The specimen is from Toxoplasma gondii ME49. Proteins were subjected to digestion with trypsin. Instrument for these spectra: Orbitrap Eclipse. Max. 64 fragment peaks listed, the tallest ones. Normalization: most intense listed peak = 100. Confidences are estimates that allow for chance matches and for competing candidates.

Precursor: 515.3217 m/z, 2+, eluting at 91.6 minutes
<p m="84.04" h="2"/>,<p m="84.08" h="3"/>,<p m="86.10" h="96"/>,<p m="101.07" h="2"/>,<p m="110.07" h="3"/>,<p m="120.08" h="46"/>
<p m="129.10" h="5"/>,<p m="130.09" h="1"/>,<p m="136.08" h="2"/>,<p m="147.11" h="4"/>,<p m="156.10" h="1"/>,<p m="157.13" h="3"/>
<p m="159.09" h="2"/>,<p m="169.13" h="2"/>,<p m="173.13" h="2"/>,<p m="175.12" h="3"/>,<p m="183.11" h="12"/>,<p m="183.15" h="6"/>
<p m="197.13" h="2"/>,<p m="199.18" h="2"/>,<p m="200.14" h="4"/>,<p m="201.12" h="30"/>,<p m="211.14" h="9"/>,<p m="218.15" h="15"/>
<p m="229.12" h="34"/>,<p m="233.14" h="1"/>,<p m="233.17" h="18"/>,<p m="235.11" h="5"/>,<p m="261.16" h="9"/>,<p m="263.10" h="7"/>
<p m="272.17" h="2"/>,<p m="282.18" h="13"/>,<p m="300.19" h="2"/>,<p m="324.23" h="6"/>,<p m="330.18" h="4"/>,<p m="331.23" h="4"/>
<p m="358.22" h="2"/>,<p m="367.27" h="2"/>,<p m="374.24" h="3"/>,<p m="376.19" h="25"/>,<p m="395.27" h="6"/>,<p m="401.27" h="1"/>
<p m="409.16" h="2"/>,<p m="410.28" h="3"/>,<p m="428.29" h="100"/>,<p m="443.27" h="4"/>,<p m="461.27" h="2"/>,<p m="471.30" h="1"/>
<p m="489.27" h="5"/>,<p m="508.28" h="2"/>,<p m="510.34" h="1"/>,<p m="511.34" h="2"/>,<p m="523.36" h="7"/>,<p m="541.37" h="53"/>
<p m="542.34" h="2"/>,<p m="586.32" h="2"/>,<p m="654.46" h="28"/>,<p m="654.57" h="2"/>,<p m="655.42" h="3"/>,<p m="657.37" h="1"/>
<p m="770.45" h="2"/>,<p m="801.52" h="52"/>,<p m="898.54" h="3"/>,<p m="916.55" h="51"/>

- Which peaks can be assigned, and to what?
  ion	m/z
y4	428.29
imm(L/I)	86.10
y5	541.37
y7	801.52
y8	916.55
imm(F)	120.08
b2	229.12
a2	201.12
y6	654.46
b3	376.19
int FI-CO	233.17
y2	218.15
int PLA	282.18
int LP	211.14
int FI	261.16
int DF	263.10
int LPLA	395.27
int LP-CO	183.15
int ILP	324.23
int DF-CO	235.11
b4	489.27
y1-H2O	129.10
y1	147.11
y3	331.23
y2-H2O	200.14
y4-H2O	410.28
int FIL	374.24
y8-H2O	898.54
imm(K-NH3)	84.08
a4	461.27
y1-NH3	130.09
y7^2	401.27

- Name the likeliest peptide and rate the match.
  IDFILPLAK
Reliability: 0.99

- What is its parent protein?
  PH domain-containing protein (TGME49_202120, S8GEJ5), residues 1139 to 1147.

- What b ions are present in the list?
  b2, b3 and b4.

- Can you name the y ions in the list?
  y1, y2, y3, y4, y5, y6, y7 and y8.

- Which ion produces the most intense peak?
  Ion: y4. m/z: 428.29. Corresponds to the last 4 residues (PLAK), charge 1+.